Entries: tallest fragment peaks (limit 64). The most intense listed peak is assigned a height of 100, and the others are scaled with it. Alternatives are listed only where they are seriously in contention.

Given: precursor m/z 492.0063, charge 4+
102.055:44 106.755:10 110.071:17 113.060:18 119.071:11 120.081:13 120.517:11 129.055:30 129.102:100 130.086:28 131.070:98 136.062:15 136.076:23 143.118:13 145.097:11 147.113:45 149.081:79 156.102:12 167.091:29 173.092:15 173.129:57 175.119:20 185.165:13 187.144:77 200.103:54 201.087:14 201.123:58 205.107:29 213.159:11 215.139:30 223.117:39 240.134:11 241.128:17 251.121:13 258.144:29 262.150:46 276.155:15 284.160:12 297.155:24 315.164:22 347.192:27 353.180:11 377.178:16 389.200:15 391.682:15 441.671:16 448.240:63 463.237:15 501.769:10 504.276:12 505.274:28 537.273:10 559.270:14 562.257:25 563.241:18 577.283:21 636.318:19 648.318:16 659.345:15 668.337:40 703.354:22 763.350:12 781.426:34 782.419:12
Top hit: TLK[+72.0211]GETTTKAVDAETAEK (speculative); or TLKGETTTK[+72.0211]AVDAETAEK (speculative)
Localization is not certain.
Measured neutral mass: 1963.996 Da
Assignments (first sequence): 102.055: E immonium, 129.102: y1-H2O+, 130.086: y1-NH3+, 147.113: y1+, 187.144: a2+, 215.139: b2+, 258.144: y2-H2O+, 276.155: y2+, 347.192: y3+, 448.240: y4+, 559.270: y5-H2O+, 577.283: y5+, 648.318: y6+, 659.345: b12++, 763.350: y7+

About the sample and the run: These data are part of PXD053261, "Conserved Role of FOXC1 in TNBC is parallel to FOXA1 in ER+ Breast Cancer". Material from Homo sapiens was analysed. Experimental condition: strain: Hs578t; material: cells (chromatin lysate); health: triple-negative breast cancer; medium: DMEM/F-12 with 10% FBS; treatment: anti-FOXC1 pull-down; extract: RIME immunoprecipitation, on-bead tryptic digest. Enzymatic digestion was performed using trypsin. Tandem mass spectra were obtained on Q Exactive HF by means of HCD fragmentation.